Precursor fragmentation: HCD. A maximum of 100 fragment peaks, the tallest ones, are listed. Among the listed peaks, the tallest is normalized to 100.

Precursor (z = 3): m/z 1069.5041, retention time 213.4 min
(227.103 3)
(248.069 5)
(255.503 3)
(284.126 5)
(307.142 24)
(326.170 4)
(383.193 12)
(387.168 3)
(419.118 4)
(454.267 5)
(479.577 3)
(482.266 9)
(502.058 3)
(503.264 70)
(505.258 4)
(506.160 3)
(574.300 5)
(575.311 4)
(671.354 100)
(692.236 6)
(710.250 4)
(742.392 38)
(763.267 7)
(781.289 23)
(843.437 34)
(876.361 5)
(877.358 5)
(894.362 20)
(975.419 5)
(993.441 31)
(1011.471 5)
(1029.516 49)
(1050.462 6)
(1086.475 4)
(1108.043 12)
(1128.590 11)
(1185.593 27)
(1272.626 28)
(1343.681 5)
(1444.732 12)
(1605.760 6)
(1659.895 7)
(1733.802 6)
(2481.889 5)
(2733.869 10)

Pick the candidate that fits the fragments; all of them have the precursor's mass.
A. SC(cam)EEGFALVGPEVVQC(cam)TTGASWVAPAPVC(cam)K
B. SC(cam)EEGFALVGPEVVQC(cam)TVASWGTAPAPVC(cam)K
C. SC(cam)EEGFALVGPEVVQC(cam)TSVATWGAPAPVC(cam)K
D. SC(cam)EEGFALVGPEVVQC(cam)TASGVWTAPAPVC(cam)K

D, peptide SC(cam)EEGFALVGPEVVQC(cam)TASGVWTAPAPVC(cam)K.

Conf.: almost certain
Matched peaks: 227.103: int PE, 248.069: b2, 284.126: int GPE, 307.142: y2, 326.170: int PEV, 383.193: int VGPE, 503.264: y4, 506.160: b4, 574.300: y5, 671.354: y6, 692.236: b6-H2O, 710.250: b6, 742.392: y7, 763.267: b7-H2O, 781.289: b7, 843.437: y8, 876.361: b8-H2O, 877.358: b8-H2O isotope, 894.362: b8, 975.419: b9-H2O, 993.441: b9, 1029.516: y9, 1050.462: b10, 1128.590: y10, 1185.593: y11, 1272.626: y12, 1343.681: y13, 1444.732: y14